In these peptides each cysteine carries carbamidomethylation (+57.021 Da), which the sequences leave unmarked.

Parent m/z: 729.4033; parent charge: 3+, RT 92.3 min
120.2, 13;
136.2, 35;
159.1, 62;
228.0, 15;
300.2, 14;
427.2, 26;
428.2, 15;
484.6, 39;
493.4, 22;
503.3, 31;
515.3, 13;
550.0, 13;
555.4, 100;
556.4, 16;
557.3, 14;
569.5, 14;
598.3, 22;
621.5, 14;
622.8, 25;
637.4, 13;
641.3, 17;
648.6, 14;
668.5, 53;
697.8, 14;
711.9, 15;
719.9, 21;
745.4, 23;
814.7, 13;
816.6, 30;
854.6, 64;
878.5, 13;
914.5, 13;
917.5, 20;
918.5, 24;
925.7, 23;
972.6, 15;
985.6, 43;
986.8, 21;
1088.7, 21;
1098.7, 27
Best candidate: AGMIRQEAAGIYAWLPLGLR (fairly confident, 90%)
Precursor error: +2.3 ppm | Bonds covered: 6 of 19 | Source protein: Proline--tRNA ligase (proS, A9W1L5) | Taxon: Methylorubrum extorquens
Annotation: 555.4 y5, 668.5 y6, 854.6 y7, 925.7 y8, 1088.7 y9, 985.6 b10, 493.4 b10^2, 1098.7 b11, 550.0 b11^2, 816.6 b15^2, 136.2 imm. Y, 159.1 imm. W, 556.4 y5 M+1

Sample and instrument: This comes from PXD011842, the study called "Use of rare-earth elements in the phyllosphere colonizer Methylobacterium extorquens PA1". Sample organism: Methylorubrum extorquens PA1. The digesting enzyme was trypsin. Measured on Orbitrap Fusion (HCD). Low-resolution MS/MS; allow 0.5 m/z on fragment masses.